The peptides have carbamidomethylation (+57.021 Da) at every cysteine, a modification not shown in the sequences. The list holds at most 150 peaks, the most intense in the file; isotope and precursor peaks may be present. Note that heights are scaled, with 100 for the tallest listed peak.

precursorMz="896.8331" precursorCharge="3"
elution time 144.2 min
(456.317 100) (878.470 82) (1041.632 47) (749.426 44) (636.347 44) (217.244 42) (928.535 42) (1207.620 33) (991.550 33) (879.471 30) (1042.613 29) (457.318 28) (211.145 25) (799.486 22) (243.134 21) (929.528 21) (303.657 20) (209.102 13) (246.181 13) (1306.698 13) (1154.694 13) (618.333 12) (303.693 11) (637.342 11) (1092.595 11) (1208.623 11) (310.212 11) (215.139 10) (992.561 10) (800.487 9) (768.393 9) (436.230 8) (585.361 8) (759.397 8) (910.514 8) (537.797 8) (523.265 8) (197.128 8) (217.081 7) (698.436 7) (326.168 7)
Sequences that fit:
#1 HANLSIIEITDVNNLIETLEPLVK (high)
Mods: none; Molecular formula: C120H202N30O39; Precursor error: +1.1 ppm; Matched intensity: 83%; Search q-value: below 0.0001; Order not fixed by the main ion series: H1-A2, N3-L4, P21-L22, V23-K24
Assignments:
| m/z | ion |
|---|---|
| 197.128 | int. IT-H2O |
| 209.102 | b2 |
| 211.145 | int. PL |
| 215.139 | int. IT |
| 217.081 | int. TD |
| 243.134 | int. IE |
| 246.181 | y2 |
| 310.212 | int. PLV |
| 436.230 | b4 |
| 456.317 | y4 |
| 457.318 | y4 isotope |
| 523.265 | b5 |
| 537.797 | b10-H2O++ |
| 585.361 | y5 |
| 618.333 | b6-H2O |
| 636.347 | b6 |
| 698.436 | y6 |
| 749.426 | b7 |
| 759.397 | b14-NH3++ |
| 799.486 | y7 |
| 800.487 | y7 isotope |
| 878.470 | b8 |
| 879.471 | b8 isotope |
| 910.514 | y8-H2O |
| 928.535 | y8 |
| 991.550 | b9 |
| 992.561 | b9 isotope |
| 1041.632 | y9 |
| 1092.595 | b10 |
| 1154.694 | y10 |
| 1207.620 | b11 |
| 1208.623 | b11 isotope |
| 1306.698 | b12 |

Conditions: The sample was sourced from Streptococcus mutans serotype C. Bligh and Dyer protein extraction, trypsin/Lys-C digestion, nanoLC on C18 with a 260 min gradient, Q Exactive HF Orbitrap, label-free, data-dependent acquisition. The sample: material: cytoplasmic membrane; medium: Terleckyj defined medium; genotype: wild type. Proteolysis was carried out with trypsin. Run on Q Exactive HF.